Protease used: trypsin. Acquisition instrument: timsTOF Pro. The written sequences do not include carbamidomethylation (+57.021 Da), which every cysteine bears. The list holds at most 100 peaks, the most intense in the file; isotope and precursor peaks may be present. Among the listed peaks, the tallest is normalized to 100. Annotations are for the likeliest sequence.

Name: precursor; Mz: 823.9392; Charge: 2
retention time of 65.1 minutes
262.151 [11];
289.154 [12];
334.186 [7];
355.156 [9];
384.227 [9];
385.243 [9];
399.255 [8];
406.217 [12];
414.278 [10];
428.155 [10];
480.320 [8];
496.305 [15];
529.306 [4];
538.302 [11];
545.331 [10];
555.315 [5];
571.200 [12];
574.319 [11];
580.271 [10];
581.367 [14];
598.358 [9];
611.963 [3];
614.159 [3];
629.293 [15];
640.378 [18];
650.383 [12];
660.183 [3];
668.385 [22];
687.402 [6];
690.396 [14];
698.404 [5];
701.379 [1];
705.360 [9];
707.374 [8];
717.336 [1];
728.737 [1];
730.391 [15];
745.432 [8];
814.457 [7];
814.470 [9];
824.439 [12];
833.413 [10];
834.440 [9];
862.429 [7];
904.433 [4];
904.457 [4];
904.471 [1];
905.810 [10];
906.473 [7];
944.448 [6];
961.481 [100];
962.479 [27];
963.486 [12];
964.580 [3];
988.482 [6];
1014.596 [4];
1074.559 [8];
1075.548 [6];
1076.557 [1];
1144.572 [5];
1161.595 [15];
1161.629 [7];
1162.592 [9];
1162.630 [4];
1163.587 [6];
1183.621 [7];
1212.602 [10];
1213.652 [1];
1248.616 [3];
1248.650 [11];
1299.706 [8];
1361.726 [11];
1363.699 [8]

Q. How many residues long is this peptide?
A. Residue count: 16.

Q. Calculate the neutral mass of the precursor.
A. 1645.864 Da, i.e. (m/z − 1.00728) × 2.

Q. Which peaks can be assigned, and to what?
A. 961.481 (y9), 962.479 (y9 iso1), 668.385 (b7-H2O), 1161.595 (y11), 963.486 (y9 iso2), 262.151 (y2), 1361.726 (y13), 1248.650 (y12), 833.413 (y7), 545.331 (y5), 705.360 (y6), 1162.592 (y11 iso1), 385.243 (ALLS internal), 814.470 (b9), 399.255 (b4), 1074.559 (y10), 1183.621 (b12-H2O), 944.448 (y9-NH3), 1163.587 (y11 iso2), 1144.572 (y11-NH3), 555.315 (b6-H2O), 904.471 (y8)

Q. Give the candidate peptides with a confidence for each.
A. TALLSSLGAQCVIASR
Confidence in the match: confident, 99%

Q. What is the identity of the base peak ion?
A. Assignment for m/z 961.481: y9, i.e. the last 9 residues (GAQCVIASR), charge 1+.

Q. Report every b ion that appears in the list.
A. b4 and b9.

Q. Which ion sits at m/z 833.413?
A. m/z 833.413 is identified as y7, representing the last 7 residues (QCVIASR), charge 1+.

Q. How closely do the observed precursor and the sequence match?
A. Using the theoretical m/z of 823.9483, one obtains an error of -11.1 ppm.